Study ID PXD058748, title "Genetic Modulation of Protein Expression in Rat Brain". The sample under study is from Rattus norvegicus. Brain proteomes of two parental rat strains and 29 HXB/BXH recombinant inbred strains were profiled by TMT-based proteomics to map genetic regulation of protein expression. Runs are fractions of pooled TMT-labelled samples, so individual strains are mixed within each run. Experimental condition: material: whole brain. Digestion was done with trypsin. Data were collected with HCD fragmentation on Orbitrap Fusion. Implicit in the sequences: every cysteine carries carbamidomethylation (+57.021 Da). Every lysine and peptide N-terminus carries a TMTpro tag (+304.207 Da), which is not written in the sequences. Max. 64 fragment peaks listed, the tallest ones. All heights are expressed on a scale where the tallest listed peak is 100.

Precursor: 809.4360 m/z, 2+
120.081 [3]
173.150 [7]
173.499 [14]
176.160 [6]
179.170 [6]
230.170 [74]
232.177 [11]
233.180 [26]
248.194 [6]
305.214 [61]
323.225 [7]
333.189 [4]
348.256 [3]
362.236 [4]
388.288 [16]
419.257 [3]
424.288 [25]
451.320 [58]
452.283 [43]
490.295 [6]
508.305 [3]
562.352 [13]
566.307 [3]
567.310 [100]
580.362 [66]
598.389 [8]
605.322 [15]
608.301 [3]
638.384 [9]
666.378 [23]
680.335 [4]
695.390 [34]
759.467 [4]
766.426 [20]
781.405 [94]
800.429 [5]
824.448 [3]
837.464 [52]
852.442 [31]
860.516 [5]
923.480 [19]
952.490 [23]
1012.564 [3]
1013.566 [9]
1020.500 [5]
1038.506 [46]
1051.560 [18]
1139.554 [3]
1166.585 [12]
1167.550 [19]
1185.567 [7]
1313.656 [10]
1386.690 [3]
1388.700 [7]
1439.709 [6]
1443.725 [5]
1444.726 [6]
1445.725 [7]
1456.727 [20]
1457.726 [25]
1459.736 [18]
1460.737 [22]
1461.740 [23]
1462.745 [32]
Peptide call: FDVDAADEK
Probability correct: 0.99
Error: +1.9 ppm; Share of listed intensity explained: 64%; Bond coverage: 8 of 8
Fragment ions:
120.081	F immonium
305.214	cleaved tag
424.288	a(1)
451.320	y(1)
452.283	b(1)
562.352	y(2)-H2O
567.310	b(2)
580.362	y(2)
638.384	a(3)
666.378	b(3)
695.390	y(3)
766.426	y(4)
781.405	b(4)
800.429	prec-H2O++
824.448	a(5)
837.464	y(5)
852.442	b(5)
923.480	b(6)
952.490	y(6)
1020.500	b(7)-H2O
1038.506	b(7)
1051.560	y(7)
1139.554	a(8)
1166.585	y(8)
1167.550	b(8)